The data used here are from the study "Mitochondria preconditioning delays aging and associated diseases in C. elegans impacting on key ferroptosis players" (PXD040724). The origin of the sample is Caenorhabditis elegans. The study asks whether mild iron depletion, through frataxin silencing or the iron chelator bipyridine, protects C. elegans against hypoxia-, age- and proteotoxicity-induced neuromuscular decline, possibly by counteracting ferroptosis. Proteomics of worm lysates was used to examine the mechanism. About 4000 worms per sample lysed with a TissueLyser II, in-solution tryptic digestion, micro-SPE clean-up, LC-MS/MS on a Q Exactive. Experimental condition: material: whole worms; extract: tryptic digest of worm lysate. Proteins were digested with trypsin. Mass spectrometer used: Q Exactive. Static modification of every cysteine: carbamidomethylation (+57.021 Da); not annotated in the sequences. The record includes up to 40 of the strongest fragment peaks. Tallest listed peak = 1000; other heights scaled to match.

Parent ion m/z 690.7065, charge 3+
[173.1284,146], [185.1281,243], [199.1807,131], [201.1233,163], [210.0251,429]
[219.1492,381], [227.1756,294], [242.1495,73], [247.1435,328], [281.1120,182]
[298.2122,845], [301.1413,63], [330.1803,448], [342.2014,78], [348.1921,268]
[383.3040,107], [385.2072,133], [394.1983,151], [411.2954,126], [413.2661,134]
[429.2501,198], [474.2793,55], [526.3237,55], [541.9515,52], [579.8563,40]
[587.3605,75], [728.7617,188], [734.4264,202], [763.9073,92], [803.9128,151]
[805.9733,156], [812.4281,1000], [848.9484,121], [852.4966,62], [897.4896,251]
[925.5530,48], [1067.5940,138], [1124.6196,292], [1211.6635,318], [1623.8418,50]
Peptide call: VFTVPSDLSGGLYFLNGKR
Probability: 99%
Precursor mass error: +1.5 ppm | Intensity explained: 57% | Bonds covered: 11 of 18 | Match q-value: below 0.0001 | Protein match: Aldehyde dehydrogenase domain-containing protein (alh-12, Q7Z1Q3) | Position in protein: 2-20 | Measured neutral mass: 2069.098 Da
Peak labels: 474.2793 = y4, 587.3605 = y5, 734.4264 = y6, 897.4896 = y7, 1067.5940 = y9, 1124.6196 = y10, 1211.6635 = y11, 763.9073 = y14^2, 1623.8418 = y15, 812.4281 = y15^2, 247.1435 = b2, 348.1921 = b3, 803.9128 = y15-NH3^2, 330.1803 = b3-H2O, 429.2501 = b4-H2O, 219.1492 = a2, 173.1284 = internal-TV-CO, 201.1233 = internal-TV, 385.2072 = internal-TVPS